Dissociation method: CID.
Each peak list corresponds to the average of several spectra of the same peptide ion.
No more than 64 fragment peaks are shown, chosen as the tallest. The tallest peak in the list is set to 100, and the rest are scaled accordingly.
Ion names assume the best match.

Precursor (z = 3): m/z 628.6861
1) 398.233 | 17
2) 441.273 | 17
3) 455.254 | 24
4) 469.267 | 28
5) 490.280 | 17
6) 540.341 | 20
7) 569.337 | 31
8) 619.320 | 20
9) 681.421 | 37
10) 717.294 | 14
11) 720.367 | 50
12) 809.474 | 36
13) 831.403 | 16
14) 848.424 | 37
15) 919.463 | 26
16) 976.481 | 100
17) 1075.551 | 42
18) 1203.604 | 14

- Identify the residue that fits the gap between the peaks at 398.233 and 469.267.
  Observed difference: 71.034. Matching residue: alanine (A). Residue mass: 71.037.

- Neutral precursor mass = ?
  The calculation (m/z − 1.00728) × 3 returns 1883.036 Da.

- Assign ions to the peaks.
  b5 at 398.23 | a6 at 441.27 | b6 at 469.27 | y4 at 490.28 | y5 at 619.32 | b8 at 681.42 | y6 at 720.37 | b9 at 809.47 | y7-17 at 831.40 | y7 at 848.42 | y8 at 919.46 | y9 at 976.48 | y10 at 1075.55 | y11 at 1203.60

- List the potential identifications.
  LAGGVAVIQVGAQTETELK
Est. probability: 99%